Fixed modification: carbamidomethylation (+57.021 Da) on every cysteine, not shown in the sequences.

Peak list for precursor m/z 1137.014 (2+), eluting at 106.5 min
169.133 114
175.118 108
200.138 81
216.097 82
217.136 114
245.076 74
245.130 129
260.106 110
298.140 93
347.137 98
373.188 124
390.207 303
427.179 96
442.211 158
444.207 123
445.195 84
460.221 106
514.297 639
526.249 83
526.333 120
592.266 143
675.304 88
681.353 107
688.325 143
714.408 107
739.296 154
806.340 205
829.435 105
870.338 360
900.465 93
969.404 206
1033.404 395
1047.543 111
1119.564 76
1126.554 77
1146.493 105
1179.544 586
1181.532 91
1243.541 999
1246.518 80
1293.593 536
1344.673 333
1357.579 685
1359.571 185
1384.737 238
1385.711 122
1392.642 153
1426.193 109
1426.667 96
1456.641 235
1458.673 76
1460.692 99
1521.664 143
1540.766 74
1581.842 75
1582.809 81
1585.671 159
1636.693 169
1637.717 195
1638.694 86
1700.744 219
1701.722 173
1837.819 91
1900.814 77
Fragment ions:
- y11, 1243.54
- y12, 1357.58
- y11-CH4SO, 1179.54
- y9, 1033.40
- y8, 870.34
- y4, 390.21
- y13, 1456.64
- y15, 1700.74
- y9-CH4SO, 969.40
- y8-CH4SO, 806.34
- y14, 1585.67
- b4-H2O, 442.21
- y7, 739.30
- y13-CH4SO, 1392.64
- y6, 592.27
- b6, 688.33
- b2, 245.13
- b3, 373.19
- internal QSLD, 444.21
- a2, 217.14
- internal MQ, 260.11
- y1, 175.12
- b4, 460.22
- y10, 1146.49
- internal MQS, 347.14
- y7-CH4SO, 675.30
- internal QS, 216.10
- y17, 1900.81
- internal DE, 245.08
Possible peptides:
1. LMQSLDEVNPIYMM[Oxidation]SDSGAR (prob. 0.98)
Calculated mass: 2272.0174 Da
Matched intensity: 56%
Backbone bonds with an ion: 15 of 19
From protein: DNA-directed RNA polymerase subunit beta' (rpoC, A0ABM5M3F4)
Position in protein: 716-735
Protein's organism: Bacillus atrophaeus
Neutral mass: 2272.013 Da
Likely also present: AKQVVPVHYNTFPVIQQDPEAFADSLPGGVGK/3 at m/z 1136.93, with b2 200.14, y6 514.30, b5 526.33, y8 714.41, y9 829.44, y11 1047.54, y14 1344.67, b12 1384.74

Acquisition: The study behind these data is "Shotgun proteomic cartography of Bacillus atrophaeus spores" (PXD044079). Derived from Bacillus atrophaeus ATCC 9372. Experimental condition: strain: ATCC 9372; material: spores; extract: SDS-PAGE single band, trypsin digest. The enzyme used for digestion was trypsin. Note that the instrument was Q Exactive HF.